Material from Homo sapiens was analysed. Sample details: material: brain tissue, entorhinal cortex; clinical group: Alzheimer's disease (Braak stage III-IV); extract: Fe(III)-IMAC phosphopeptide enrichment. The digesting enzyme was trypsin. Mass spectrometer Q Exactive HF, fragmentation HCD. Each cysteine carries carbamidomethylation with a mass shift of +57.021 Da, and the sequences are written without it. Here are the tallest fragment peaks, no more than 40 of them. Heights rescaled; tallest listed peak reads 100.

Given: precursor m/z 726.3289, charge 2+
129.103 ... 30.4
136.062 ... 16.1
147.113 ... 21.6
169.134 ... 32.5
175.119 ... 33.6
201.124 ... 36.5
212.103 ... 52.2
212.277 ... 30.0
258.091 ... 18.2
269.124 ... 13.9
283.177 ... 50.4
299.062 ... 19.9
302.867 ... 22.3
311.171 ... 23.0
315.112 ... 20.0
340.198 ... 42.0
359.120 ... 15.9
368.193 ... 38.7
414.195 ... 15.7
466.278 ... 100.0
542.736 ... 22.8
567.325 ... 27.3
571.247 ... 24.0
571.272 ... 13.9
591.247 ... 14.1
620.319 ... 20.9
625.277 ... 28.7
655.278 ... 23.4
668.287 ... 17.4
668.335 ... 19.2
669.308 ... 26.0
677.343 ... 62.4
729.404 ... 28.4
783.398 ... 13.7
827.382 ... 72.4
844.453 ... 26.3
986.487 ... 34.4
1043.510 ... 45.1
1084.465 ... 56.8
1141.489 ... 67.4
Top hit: GGPVGPCPPS[Phospho]PPPR
Chance of being right: 0.99
Next best: none close
Chemical formula: C60H95N18O20PS; Mass error: +0.3 ppm; Explained intensity: 69%; Bonds covered: 7 of 13; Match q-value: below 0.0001; Source protein: Isoform 2 of Voltage-dependent calcium channel beta subunit-associated regulatory protein (CBARP, Q8N350-4); Species: Homo sapiens
Peak labels: 175.12 = y1, 466.28 = y4, 827.38 = y7, 414.20 = y7 2+, 1084.47 = y9, 542.74 = y9 2+, 1141.49 = y10, 571.25 = y10 2+, 669.31 = y12 2+, 212.10 = b3, 311.17 = b4, 368.19 = b5, 625.28 = b7, 729.40 = y7-H3PO4, 986.49 = y9-H3PO4, 1043.51 = y10-H3PO4, 620.32 = y12-H3PO4 2+, 283.18 = a4, 340.20 = a5, 677.34 = parent-H3PO4 2+, 258.09 = PC internal, 315.11 = GPC internal